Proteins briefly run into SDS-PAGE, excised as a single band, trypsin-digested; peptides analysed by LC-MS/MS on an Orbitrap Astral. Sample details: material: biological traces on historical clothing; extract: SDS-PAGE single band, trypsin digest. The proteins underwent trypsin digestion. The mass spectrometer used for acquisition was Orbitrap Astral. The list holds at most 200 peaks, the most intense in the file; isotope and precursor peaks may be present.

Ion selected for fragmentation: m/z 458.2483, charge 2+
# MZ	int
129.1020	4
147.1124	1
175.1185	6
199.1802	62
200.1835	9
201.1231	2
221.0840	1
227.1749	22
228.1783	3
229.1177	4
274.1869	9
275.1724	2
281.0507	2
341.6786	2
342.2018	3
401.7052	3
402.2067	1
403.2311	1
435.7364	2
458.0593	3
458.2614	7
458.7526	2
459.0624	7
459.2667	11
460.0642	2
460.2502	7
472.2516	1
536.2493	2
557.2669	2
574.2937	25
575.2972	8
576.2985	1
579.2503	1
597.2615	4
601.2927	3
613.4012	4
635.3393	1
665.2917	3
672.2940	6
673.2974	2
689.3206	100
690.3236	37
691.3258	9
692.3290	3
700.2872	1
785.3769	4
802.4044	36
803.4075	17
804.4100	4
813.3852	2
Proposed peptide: ILDNGEVR 99%
Mass error: -0.1 ppm | Bond coverage: 7 of 7 | Precursor neutral mass: 914.482 Da
What each peak is:
- y1, 175.1185
- a2, 199.1802
- a2 iso1, 200.1835
- int LD-28, 201.1231
- b2, 227.1749
- b2 iso1, 228.1783
- int LD, 229.1177
- y2, 274.1869
- b3, 342.2018
- y7^2, 401.7052
- y7^2 iso1, 402.2067
- y3, 403.2311
- y4, 460.2502
- y5-17, 557.2669
- y5, 574.2937
- y5 iso1, 575.2972
- y5 iso2, 576.2985
- y6-17, 672.2940
- y6-17 iso1, 673.2974
- y6, 689.3206
- y6 iso1, 690.3236
- y6 iso2, 691.3258
- y6 iso3, 692.3290
- y7-17, 785.3769
- y7, 802.4044
- y7 iso1, 803.4075
- y7 iso2, 804.4100